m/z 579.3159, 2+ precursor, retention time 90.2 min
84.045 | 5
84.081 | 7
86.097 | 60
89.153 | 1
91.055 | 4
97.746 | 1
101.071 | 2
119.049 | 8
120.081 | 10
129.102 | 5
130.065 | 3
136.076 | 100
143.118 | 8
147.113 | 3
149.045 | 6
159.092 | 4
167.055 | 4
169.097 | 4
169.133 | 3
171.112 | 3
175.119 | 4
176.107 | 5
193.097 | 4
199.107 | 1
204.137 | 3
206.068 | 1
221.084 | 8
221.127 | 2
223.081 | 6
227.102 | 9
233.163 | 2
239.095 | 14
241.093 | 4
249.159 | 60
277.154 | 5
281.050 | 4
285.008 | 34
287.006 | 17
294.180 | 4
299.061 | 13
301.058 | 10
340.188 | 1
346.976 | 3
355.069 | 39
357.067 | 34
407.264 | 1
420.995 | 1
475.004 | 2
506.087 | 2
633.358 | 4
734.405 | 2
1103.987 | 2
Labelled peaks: y1 +K 147.113 | y2 +F 294.180 | y3 +I 407.264 | y5 +PE 633.358 | y6 +T 734.405 | b2 +YI 277.154 | y1-H2O 129.102 | a2 249.159 | int(TP-CO) 171.112 | int(TP) 199.107 | int(PE) 227.102 | int(PEI) 340.188 | Imm-E-H2O 84.045 | Imm-K-NH3 84.081 | Imm-L/I 86.097 | Imm-F 120.081 | Imm-Y 136.076
ID: YIFTPEIFK (secure)
Mods: none
Elemental formula: C59H84N10O14
Calculated mass: 1156.6168 Da
Explained intensity: 52%
Cleavages seen: 6 of 8
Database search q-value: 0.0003
Residues whose order the peaks leave open: Y1-I2, P5-E6

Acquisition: Species: Priestia megaterium NBRC 15308 = ATCC 14581. Sample conditions: strain: NBRC 15308 (ATCC 14581). The digest was prepared with trypsin. Mass spectrometer: Q Exactive.